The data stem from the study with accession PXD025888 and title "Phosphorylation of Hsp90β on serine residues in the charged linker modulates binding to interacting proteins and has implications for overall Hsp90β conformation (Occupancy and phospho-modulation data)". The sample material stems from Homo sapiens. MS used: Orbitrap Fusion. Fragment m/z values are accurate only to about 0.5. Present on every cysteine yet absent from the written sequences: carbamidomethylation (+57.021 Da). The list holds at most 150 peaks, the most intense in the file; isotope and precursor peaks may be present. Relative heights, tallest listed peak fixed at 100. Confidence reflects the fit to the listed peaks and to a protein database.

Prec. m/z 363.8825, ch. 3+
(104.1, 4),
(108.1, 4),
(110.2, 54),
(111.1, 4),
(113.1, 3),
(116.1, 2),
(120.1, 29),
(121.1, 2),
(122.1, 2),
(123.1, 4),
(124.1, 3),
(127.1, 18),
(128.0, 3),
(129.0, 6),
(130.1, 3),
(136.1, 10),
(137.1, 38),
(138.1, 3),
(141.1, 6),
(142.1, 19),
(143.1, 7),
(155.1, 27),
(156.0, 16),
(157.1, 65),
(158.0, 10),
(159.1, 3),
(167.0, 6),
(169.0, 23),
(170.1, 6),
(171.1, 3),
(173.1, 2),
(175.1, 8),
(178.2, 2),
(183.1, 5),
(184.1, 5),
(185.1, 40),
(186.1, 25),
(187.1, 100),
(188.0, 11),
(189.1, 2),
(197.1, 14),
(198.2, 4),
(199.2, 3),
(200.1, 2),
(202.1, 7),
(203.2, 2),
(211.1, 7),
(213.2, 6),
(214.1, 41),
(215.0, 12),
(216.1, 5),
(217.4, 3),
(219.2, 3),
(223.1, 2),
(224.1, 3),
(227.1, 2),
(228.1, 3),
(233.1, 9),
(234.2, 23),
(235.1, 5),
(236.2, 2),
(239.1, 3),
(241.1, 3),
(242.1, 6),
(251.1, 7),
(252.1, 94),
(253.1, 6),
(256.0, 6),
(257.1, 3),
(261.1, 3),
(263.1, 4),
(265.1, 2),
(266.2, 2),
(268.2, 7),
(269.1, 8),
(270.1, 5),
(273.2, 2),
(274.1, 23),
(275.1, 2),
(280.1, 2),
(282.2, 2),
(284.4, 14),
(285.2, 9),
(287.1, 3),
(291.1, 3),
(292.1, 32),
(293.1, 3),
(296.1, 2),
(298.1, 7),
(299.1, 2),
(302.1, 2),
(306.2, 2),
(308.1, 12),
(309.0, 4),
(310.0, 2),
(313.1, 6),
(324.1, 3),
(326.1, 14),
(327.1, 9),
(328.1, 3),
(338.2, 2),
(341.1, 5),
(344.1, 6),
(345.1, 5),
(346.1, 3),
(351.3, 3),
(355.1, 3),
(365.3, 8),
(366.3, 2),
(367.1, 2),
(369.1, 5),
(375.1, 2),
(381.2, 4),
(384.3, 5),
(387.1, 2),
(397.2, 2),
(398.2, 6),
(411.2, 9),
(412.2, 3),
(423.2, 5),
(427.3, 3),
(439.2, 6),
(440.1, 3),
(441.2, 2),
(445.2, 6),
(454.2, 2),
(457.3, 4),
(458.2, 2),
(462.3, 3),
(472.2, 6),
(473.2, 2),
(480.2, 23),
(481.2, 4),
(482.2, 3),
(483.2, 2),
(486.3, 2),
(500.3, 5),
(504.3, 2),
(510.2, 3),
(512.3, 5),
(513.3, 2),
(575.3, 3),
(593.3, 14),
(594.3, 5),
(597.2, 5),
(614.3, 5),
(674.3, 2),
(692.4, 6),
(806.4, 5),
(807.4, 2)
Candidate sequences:
1. AIVNVIGMHK[+8.0142], 0.99
PTMs: a heavy SILAC label on K10; Chemical formula: C42[13C]6H84N12[15N]2O12S; Explained intensity: 27%; From protein: Splicing factor 3B subunit 1 (SF3B1, O75533); Location: 999-1008; Species: Homo sapiens; Observed mass: 1088.626 Da
Fragment annotation: imm. H (110.2); y1-H2O (137.1); y1 (155.1); a2 (157.1); b2 (185.1); y2-H2O (274.1); y2 (292.1); b4 (398.2); y3 (423.2); y4 (480.2); y4 isotope (481.2); y5 (593.3); y5 isotope (594.3); y6 (692.4); y7 (806.4); y7 isotope (807.4)